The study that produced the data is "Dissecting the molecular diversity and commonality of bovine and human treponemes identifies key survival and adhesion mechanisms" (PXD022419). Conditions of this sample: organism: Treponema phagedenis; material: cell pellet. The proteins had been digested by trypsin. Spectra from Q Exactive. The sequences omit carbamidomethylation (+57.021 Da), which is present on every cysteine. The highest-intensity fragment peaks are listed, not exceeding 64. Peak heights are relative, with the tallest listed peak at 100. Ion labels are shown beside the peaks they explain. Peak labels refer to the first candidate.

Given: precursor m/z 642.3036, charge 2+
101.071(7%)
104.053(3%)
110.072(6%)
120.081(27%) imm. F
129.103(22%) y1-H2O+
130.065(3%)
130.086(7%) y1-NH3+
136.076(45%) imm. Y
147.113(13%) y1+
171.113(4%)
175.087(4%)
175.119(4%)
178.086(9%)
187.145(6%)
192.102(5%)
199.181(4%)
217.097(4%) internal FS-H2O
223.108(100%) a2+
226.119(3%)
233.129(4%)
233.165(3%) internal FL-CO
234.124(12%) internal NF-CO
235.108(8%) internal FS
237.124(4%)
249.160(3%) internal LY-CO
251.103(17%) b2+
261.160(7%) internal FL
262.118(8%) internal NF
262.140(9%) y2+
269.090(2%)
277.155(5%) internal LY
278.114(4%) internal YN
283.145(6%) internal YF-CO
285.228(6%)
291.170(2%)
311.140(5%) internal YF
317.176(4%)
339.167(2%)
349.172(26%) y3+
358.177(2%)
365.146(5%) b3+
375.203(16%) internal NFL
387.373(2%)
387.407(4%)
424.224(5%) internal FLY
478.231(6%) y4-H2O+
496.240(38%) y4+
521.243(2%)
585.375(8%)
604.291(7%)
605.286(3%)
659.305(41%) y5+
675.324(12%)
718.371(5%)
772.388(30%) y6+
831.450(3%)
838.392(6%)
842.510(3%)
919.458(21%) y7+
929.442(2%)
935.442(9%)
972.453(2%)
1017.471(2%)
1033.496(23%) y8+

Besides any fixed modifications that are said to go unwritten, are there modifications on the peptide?
No, nothing to report.

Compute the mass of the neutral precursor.
By the relation M = (m/z − 1.00728) × 2, M is 1282.593 Da.

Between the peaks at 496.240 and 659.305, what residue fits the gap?
With a residue mass of 163.063, tyrosine (Y) matches the gap of 163.065.

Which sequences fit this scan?
SYNFLYFSDK (firm)

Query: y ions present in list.
y1, y2, y3, y4, y5, y6, y7 and y8.

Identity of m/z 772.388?
The peak at m/z 772.388 belongs to y6+, i.e. the last 6 residues (LYFSDK), charge 1+.